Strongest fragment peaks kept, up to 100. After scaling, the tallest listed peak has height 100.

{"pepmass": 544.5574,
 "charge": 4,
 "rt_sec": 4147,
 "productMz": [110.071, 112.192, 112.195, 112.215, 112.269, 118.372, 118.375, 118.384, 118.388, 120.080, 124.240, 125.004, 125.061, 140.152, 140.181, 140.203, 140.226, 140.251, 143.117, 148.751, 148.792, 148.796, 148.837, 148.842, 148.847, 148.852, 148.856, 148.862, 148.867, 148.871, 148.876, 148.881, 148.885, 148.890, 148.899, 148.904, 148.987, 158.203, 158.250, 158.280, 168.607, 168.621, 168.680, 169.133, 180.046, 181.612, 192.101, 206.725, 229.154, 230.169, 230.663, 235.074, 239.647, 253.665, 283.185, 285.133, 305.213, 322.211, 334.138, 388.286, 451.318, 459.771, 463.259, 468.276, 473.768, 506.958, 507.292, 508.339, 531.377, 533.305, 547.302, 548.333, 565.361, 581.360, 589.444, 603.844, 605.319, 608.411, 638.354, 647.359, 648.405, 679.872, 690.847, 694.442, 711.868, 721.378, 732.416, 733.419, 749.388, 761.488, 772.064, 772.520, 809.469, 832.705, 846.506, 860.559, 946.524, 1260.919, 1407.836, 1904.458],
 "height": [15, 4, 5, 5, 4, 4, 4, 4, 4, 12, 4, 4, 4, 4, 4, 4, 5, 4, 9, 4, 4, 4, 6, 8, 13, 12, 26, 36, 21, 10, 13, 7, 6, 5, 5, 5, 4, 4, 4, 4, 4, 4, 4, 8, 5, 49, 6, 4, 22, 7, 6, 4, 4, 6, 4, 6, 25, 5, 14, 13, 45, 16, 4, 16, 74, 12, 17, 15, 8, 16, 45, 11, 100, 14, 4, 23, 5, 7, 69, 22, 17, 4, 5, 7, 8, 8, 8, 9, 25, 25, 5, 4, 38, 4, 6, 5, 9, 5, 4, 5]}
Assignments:
* 110.071 = imm(H)
* 120.080 = imm(F)
* 235.074 = SM(+15.99) internal
* 283.185 = y2++
* 285.133 = HF internal
* 305.213 = tag ion
* 451.318 = y1+
* 468.276 = b1+
* 473.768 = b5++
* 547.302 = b6++
* 548.333 = y2-NH3+
* 565.361 = y2+
* 581.360 = b2+
* 603.844 = b7++
* 638.354 = b8-H2O++
* 647.359 = b8++
* 694.442 = b3+
* 711.868 = b9-H2O++
* 749.388 = b10++
* 809.469 = b4+
* 946.524 = b5+
Suggested sequence: (+304.21)-YLLDHFLSM(+15.99)GINK(+304.21) (prob. 99%)
PTMs: a TMTpro tag on the N-terminus, oxidation on M9 and a TMTpro tag on K13 | Formula: C88[13C]14H161N19[15N]4O26S | Theoretical neutral mass: 2174.2055 Da | Intensity explained: 47% | Protein: Kinesin-like protein KIF21A (KIF21A, Q7Z4S6) | Taxon: Homo sapiens | Stretches of unproven order: M9-G10

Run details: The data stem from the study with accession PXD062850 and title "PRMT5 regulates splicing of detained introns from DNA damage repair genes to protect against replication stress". Biological source: Homo sapiens. Recorded for this sample: material: Merkel cell carcinoma cells. The enzyme used for digestion was trypsin. Measured on Orbitrap Eclipse (HCD).